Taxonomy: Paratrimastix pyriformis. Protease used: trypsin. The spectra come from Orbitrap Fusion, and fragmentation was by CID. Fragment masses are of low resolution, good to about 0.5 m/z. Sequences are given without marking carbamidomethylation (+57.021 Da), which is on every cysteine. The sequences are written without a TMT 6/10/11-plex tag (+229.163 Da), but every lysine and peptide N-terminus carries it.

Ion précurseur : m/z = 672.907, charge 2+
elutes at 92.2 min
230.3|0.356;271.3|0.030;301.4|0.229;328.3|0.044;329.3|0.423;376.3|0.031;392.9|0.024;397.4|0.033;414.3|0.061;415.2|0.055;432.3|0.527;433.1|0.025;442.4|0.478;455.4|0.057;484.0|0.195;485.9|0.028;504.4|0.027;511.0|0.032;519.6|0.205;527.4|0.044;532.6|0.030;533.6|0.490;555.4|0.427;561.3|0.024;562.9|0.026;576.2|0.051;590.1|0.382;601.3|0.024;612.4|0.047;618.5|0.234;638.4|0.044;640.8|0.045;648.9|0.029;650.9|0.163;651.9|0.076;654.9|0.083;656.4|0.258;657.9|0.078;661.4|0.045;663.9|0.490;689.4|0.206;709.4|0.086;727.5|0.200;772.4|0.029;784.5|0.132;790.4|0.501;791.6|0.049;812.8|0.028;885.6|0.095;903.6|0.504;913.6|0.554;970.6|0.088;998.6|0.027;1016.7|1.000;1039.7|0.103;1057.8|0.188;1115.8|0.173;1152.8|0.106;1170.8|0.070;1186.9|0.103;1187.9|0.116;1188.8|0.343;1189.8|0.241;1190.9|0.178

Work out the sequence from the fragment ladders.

The precursor appears at m/z 672.907 with charge 2+; its neutral mass is 1343.799 Da.

The y ions, taken from the C-terminus, build up from water plus a proton (19.018):
y 432.3: +413.3 = an unread stretch
y 561.3: +129.0 = E
y 618.5: +57.2 = G
y 689.4: +70.9 = A
y 790.4: +101.0 = T
y 903.6: +113.2 = L/I
y 1016.7: +113.1 = L/I
Subtract the last y ion from the whole peptide (MH+): 328.1 = V with the terminal +229.16

Here is the b series, read from the N-terminus and starting from a proton (1.007):
b1 329.3: +328.3 = V with the terminal +229.16
b2 442.4: +113.1 = L/I
b3 555.4: +113.0 = L/I
b4 656.4: +101.0 = T
b5 727.5: +71.1 = A
b6 784.5: +57.0 = G
b7 913.6: +129.1 = E
b8 970.6: +57.0 = G
b9 1057.8: +87.2 = S
b10 1170.8: +113.0 = L/I
Delta mass, final b ion to full peptide (MH+ minus water): 156.0 = R

This spectrum was matched to VLLTAGEGSIR, which has a computed mass of 1343.798 Da. The masses do not tell L from I, so that choice is not read from the ladders.

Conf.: secure, 99%
What each peak is: 432.3 y4, 561.3 y5, 618.5 y6, 689.4 y7, 790.4 y8, 903.6 y9, 1016.7 y10, 329.3 b1, 442.4 b2, 555.4 b3, 656.4 b4, 727.5 b5, 784.5 b6, 913.6 b7, 970.6 b8, 1057.8 b9, 1170.8 b10, 271.3 y2-NH3, 601.3 y6-NH3, 772.4 y8-H2O, 998.6 y10-H2O, 638.4 b4-H2O, 709.4 b5-H2O, 1039.7 b9-H2O, 1152.8 b10-H2O, 301.4 a1, 527.4 a3, 885.6 a7 or y9-H2O, 663.9 p-H2O^2, 433.1 y4 iso1, 791.6 y8 iso1